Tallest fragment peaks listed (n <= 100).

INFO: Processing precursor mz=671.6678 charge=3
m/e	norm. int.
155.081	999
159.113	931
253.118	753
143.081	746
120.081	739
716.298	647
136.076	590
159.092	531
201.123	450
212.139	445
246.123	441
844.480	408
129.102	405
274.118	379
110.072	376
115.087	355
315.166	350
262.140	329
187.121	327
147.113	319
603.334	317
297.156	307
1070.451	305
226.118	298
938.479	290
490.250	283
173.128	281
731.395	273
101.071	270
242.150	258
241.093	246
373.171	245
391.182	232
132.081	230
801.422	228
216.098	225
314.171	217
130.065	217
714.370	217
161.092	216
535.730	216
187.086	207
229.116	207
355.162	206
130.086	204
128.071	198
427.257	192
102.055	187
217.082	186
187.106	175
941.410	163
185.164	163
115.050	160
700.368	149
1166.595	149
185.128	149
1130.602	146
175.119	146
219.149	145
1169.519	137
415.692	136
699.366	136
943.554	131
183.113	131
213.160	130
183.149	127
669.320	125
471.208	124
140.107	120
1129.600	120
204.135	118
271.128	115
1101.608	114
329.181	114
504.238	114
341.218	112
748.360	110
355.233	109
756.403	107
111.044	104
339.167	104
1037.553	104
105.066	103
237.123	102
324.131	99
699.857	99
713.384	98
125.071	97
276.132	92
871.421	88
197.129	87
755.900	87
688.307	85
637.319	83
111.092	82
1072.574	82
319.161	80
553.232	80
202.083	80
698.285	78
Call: YTQHGEPQEVLQLVEDK
Est. probability: 0.99
Modifications: none; Elemental formula: C88H137N23O31; Cleavages seen: 10 of 16; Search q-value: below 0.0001; Order taken from the database: Y1-E6, P7-Q8
Interpreted peaks: 101.071 Q immonium; 102.055 E immonium; 110.072 H immonium; 129.102 y1-H2O; 130.086 y1-NH3; 136.076 Y immonium; 147.113 y1; 237.123 a2; 262.140 y2; 324.131 HGE internal; 341.218 VLQ internal; 355.162 EPQ internal; 355.233 LQL internal; 373.171 y3-H2O; 391.182 y3; 471.208 b8²⁺; 490.250 y4; 535.730 b9²⁺; 603.334 y5; 688.307 a6; 698.285 b6-H2O; 713.384 y6-H2O; 714.370 y6-NH3; 716.298 b6; 731.395 y6; 844.480 y7; 941.410 b8; 1070.451 b9; 1169.519 b10

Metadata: The sample derives from Drosophila melanogaster. enzyme=trypsin. Fragmentation was carried out by HCD, with Q Exactive as the instrument.